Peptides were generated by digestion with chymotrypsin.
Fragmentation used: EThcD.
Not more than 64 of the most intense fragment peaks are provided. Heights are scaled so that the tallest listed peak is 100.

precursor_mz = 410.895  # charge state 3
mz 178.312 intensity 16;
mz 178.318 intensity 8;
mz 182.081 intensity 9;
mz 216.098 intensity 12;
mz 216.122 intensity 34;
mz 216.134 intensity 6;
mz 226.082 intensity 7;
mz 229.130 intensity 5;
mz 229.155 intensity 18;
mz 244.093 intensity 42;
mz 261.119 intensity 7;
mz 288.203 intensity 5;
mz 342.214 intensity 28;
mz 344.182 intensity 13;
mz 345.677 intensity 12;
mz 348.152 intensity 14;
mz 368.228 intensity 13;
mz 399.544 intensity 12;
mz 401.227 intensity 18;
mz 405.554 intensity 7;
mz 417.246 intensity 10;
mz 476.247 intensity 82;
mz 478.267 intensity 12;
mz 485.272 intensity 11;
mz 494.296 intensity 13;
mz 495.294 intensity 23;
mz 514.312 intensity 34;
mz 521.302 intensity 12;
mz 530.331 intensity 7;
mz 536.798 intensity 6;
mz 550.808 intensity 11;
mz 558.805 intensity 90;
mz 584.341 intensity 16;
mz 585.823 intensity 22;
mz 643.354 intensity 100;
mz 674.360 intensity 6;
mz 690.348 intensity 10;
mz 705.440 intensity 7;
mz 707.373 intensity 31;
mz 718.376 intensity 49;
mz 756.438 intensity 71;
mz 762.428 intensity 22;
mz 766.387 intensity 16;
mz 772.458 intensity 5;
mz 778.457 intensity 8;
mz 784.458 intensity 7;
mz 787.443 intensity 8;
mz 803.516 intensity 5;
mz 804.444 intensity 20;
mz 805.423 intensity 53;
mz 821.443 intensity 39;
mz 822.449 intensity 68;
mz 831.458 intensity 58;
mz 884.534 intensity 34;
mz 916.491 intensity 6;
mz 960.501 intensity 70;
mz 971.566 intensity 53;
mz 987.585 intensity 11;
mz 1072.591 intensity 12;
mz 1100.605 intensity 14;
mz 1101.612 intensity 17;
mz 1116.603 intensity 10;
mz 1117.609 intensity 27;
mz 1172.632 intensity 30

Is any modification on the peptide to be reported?
No modification to report.

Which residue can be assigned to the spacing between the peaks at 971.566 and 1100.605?
A difference of 129.039 is observed; it matches glutamate (E), residue mass 129.043.

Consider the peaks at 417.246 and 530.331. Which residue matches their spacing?
For a gap of 113.085, the match is leucine or isoleucine (L/I), with residue mass 113.084.

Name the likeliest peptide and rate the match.
  NESKIEIERL - 0.99

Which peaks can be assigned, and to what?
643.354 z5 | 558.805 c9^2 | 476.247 c4 | 756.438 z6 | 960.501 c8 | 831.458 c7 | 971.566 z8 | 718.376 c6 | 244.093 b2 | 514.312 z4 | 884.534 z7 | 401.227 z3 | 1101.612 z9+1 | 1100.605 z9 | 348.152 c3 | 494.296 y8^2 | 216.098 a2 | 987.585 y8 | 550.808 z9^2 | 417.246 y3 | 1116.603 c9 | 226.082 b2-18 | 530.331 y4 | 261.119 c2 | 216.134 SK internal | 772.458 y6 | 288.203 y2

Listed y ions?
y2, y3, y4, y6 and y8.

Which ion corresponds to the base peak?
m/z 643.354, ion z5, the last 5 residues (EIERL), charge 1+.